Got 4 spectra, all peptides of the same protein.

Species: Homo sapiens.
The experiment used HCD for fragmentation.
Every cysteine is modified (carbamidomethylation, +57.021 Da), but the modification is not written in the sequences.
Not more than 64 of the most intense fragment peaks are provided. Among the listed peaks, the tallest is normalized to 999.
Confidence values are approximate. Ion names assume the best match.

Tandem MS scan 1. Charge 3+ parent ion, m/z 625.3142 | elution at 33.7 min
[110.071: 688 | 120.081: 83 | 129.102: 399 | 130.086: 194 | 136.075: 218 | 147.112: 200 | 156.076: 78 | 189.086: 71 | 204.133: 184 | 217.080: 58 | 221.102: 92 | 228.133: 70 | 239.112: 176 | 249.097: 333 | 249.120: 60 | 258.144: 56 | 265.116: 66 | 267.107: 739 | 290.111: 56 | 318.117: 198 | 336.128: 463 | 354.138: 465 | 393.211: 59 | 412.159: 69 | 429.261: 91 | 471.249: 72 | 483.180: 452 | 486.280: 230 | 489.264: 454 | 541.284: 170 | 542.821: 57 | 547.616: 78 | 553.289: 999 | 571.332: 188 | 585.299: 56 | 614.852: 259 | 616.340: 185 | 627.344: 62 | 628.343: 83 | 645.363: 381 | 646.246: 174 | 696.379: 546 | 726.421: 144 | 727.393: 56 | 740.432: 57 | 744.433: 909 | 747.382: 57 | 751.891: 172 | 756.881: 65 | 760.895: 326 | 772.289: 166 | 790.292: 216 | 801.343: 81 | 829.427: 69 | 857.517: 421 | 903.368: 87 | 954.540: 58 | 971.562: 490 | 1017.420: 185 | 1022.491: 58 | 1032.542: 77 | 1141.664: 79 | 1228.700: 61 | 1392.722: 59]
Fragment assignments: y1 147.112; y2 204.133; y5 489.264; y6 645.363; y7 744.433; y8 857.517; y8^2 429.261; y9 971.562; y9^2 486.280; y10^2 542.821; y11 1141.664; y11^2 571.332; y12 1228.700; y12^2 614.852; y13^2 696.379; y14^2 760.895; y15^2 829.427; y15^3 553.289; b2 217.080; b3 354.138; b4 483.180; b5 646.246; b7 790.292; b8 903.368; b9 1017.420; y1-18 129.102; y1-17 130.086; y5-18 471.249; y6-18 627.344; y6-17 628.343; y7-18 726.421; y7-17 727.393; y9-17 954.540; y14-18^2 751.891; b3-18 336.128; b7-18 772.289; a2 189.086; int(LN) 228.133; int(EH-28) 239.112; int(EH-18) 249.097; int(SGL) 258.144; int(EH) 267.107; imm H 110.071; imm Y 136.075
Possible peptides:
1. SEHEYSGLNIVRPSTGK, 99%

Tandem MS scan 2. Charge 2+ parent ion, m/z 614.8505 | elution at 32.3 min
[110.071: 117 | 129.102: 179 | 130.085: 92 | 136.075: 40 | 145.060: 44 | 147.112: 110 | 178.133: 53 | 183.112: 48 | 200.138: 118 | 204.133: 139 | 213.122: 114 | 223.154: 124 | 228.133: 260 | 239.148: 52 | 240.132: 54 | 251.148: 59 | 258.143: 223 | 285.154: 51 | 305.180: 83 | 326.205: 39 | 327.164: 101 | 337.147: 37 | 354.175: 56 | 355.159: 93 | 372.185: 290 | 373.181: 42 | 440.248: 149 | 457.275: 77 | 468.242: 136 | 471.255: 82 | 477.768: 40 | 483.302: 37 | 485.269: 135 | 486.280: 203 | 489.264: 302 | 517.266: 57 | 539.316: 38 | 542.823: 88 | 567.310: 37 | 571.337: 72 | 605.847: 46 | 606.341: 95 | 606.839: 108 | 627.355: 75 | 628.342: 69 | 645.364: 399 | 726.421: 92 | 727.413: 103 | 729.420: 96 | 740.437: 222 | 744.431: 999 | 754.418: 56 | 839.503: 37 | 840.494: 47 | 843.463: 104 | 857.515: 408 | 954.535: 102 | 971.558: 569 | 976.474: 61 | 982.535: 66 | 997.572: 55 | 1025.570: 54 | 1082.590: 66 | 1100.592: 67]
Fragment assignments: y1 147.112; y2 204.133; y3 305.180; y5 489.264; y6 645.364; y7 744.431; y8 857.515; y9 971.558; y9^2 486.280; y10^2 542.823; y11^2 571.337; b2 145.060; b3 258.143; b4 372.185; b5 485.269; b7 740.437; b10 1025.570; b11 1082.590; y1-18 129.102; y1-17 130.085; y5-18 471.255; y6-18 627.355; y6-17 628.342; y7-18 726.421; y8-18 839.503; y8-17 840.494; y9-17 954.535; y9-17^2 477.768; b3-18 240.132; b4-18 354.175; b4-17 355.159; b5-17 468.242; b6-17 567.310; a5 457.275; a10 997.572; parent-18^2 605.847; parent-17^2 606.341; int(LN-28) 200.138; int(LN) 228.133; int(GLN) 285.154; int(NIVR) 483.302; parent-17^2 iso1 606.839
Possible peptides:
1. SGLNIVRPSTGK, 99%

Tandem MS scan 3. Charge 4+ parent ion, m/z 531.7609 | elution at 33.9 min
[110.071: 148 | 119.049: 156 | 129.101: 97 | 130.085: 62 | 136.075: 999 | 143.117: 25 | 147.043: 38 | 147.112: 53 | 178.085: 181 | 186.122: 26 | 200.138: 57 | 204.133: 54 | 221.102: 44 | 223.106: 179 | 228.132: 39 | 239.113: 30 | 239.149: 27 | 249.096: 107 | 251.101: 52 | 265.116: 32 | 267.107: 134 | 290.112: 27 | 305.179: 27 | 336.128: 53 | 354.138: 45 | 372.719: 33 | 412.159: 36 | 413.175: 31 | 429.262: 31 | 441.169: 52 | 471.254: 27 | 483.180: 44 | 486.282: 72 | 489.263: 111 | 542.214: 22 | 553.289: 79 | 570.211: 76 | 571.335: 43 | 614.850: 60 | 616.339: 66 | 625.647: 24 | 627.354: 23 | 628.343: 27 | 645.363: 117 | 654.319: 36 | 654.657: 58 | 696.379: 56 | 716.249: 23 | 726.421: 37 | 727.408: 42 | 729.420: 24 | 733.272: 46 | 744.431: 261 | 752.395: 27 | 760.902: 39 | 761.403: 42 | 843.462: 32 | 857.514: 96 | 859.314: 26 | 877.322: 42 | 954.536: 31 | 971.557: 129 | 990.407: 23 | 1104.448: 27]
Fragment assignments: y1 147.112; y2 204.133; y3 305.179; y5 489.263; y6 645.363; y7 744.431; y7^2 372.719; y8 857.514; y8^2 429.262; y9 971.557; y9^2 486.282; y11^2 571.335; y12^2 614.850; y13^2 696.379; y14^2 760.902; y15^3 553.289; y18^3 654.319; b2 251.101; b6 733.272; y1-18 129.101; y1-17 130.085; y2-18 186.122; y5-18 471.254; y6-18 627.354; y6-17 628.343; y7-18 726.421; y7-17 727.408; y9-17 954.536; y14-17^2 752.395; b8-18^2 483.180; a2 223.106; int(LN-28) 200.138; int(LN) 228.132; int(EH-28) 239.113; int(EH-18) 249.096; int(EH) 267.107; int(SEH-18) 336.128; int(SEH) 354.138; int(SSEH) 441.169; imm H 110.071; imm Y 136.075; y18^3 iso1 654.657; y14^2 iso1 761.403
Possible peptides:
1. YSSEHEYSGLNIVRPSTGK, 99%

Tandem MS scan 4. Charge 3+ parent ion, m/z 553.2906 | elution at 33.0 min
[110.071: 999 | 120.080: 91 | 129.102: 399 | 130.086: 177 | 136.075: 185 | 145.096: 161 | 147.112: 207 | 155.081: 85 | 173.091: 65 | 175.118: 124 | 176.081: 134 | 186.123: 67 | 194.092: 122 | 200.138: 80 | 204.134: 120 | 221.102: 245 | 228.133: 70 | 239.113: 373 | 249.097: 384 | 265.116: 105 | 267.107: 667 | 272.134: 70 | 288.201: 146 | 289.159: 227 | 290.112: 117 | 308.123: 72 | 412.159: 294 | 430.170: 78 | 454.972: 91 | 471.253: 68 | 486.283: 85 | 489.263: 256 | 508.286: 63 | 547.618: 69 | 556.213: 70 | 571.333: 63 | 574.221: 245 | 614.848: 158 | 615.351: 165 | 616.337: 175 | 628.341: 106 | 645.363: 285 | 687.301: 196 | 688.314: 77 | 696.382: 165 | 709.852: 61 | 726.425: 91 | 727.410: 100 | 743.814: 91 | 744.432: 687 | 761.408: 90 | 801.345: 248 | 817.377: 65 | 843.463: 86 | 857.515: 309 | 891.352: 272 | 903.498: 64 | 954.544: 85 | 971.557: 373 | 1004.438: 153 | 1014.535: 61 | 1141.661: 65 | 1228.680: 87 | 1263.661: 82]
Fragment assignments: y1 147.112; y2 204.134; y5 489.263; y6 645.363; y7 744.432; y8 857.515; y9 971.557; y9^2 486.283; y11 1141.661; y11^2 571.333; y12^2 614.848; y13^2 696.382; b2 267.107; b3 430.170; b5 574.221; b6 687.301; b7 801.345; y1-18 129.102; y1-17 130.086; y2-18 186.123; y5-18 471.253; y6-17 628.341; y7-18 726.425; y7-17 727.410; b2-18 249.097; b3-18 412.159; b5-18 556.213; a2 239.113; parent-17^3 547.618; int(LN-28) 200.138; int(LN) 228.133; int(YSG-18) 290.112; int(YSG) 308.123; imm H 110.071; imm Y 136.075; y12^2 iso1 615.351
Possible peptides:
1. HEYSGLNIVRPSTGK, 99%

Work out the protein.
UBX domain-containing protein 2B (UBXN2B, Q14CS0).

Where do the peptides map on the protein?
YSSEHEYSGLNIVRPSTGK (65-83), SEHEYSGLNIVRPSTGK (67-83), HEYSGLNIVRPSTGK (69-83), SGLNIVRPSTGK (72-83).

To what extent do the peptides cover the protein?
19/331 residues (6%).